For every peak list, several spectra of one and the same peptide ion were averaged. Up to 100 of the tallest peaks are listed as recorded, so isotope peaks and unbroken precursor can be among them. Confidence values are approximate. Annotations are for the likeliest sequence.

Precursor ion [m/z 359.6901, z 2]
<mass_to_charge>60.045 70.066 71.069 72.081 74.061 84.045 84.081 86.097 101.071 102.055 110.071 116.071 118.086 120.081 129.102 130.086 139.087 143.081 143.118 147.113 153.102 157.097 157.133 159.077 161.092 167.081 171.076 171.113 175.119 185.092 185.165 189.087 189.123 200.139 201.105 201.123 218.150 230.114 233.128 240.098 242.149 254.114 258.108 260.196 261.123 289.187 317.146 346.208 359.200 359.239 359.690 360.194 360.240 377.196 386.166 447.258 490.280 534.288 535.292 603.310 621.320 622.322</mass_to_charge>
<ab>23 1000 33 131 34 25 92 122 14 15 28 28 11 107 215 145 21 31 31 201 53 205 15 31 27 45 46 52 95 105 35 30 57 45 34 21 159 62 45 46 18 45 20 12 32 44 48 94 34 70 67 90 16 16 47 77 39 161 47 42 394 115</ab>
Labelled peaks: y1 at 147.11 | y2 at 218.15 | y3 at 289.19 | y4 at 346.21 | y5 at 447.26 | y6 at 534.29 | y7 at 621.32 | b2 at 185.09 | y1-18 at 129.10 | y1-17 at 130.09 | y2-18 at 200.14 | y2-17 at 201.12 | y7-18 at 603.31 | b2-18 at 167.08 | b3-18 at 254.11 | a2 at 157.10 | parent^2+ at 359.69 | int. AA at 143.08 | int. TG at 159.08 | int. ST-28 at 161.09 | int. ST-18 at 171.08 | int. ST at 189.09 | int. TGA at 230.11 | int. STGA at 317.15 | Imm-S at 60.05 | Imm-P at 70.07 | Imm-T at 74.06 | Imm-K-17 at 84.08 | Imm-P isotope at 71.07 | y6 isotope at 535.29 | y7 isotope at 622.32
Possible peptides:
* PSSTGAAK (0.99)
Mods: none
Chemical formula: C29H51N9O12
Monoisotopic mass: 717.3657 Da
Explained intensity: 73%
Organism: Escherichia coli
Residues whose order the peaks leave open: none

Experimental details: Sample species: Escherichia coli. Tandem mass spectra were obtained by HCD.